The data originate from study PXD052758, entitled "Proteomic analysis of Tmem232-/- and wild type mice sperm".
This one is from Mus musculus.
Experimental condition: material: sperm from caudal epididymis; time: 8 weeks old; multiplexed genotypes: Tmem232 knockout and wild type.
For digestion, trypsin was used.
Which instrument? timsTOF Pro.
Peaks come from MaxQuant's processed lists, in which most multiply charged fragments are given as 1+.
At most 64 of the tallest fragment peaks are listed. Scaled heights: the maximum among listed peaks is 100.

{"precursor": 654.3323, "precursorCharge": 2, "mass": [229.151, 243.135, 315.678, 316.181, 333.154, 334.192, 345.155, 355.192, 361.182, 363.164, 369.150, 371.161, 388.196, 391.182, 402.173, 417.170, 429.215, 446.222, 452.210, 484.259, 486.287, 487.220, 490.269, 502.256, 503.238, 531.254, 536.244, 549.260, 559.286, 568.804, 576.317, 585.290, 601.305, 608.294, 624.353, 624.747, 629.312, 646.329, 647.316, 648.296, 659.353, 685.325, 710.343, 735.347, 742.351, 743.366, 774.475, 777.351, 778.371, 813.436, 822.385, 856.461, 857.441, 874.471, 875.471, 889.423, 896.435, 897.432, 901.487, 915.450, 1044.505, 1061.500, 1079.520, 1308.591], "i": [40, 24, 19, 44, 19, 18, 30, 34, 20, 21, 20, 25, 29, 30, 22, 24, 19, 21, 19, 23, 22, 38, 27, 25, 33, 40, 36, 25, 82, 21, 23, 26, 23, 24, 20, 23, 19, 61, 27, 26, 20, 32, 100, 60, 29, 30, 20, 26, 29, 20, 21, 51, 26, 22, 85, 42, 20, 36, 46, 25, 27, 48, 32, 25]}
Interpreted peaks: {"y(2)": 229.151, "y(3)": 316.181, "y(5)": 486.287, "y(9)": 874.471, "b(4)": 363.164, "b(6)": 531.254, "b(8)": 735.347, "b(9)": 822.385, "b(12)": 1079.520, "y(4)-H2O": 355.192, "y(9)-H2O": 856.461, "b(4)-H2O": 345.155, "b(12)-H2O": 1061.500, "int. FGGA": 333.154, "int. PGFSLG": 559.286}
Sequence: TFGGAPGFSLGSPL - very high, 99%
Formula: C61H90N14O18; Monoisotopic mass: 1306.6558 Da; Precursor mass error: -4.4 ppm; Share of listed intensity explained: 28%; Backbone bonds with an ion: 7 of 13; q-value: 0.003; Organism: Mus musculus; Neutral mass: 1306.650 Da